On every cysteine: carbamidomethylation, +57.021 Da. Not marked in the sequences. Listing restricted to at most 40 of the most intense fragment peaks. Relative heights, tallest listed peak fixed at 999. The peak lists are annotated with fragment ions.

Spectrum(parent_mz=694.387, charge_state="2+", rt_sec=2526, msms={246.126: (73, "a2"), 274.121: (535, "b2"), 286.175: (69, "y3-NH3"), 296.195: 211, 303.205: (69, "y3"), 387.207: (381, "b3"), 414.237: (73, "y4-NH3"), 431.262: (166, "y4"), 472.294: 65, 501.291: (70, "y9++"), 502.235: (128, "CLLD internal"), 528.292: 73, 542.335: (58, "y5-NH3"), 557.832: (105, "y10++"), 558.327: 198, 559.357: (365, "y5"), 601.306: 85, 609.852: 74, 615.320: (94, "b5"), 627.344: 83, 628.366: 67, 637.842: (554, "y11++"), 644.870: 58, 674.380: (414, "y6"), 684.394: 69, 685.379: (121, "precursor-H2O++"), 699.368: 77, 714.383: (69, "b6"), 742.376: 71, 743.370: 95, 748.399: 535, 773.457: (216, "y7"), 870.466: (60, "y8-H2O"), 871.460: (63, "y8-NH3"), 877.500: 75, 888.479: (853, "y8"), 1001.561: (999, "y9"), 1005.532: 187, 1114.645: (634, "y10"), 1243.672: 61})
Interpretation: ICLLDVDKQGVK
Confidence: almost certain, 99%
Other contenders: none found
Bonds covered: 9 of 11; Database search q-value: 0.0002; Observed mass: 1386.759 Da

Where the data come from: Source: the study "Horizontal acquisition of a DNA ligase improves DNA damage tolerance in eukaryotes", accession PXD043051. The sample comes from Adineta vaga. Experimental condition: material: whole animal soluble protein extract. Protease: trypsin. Data were collected on timsTOF Pro.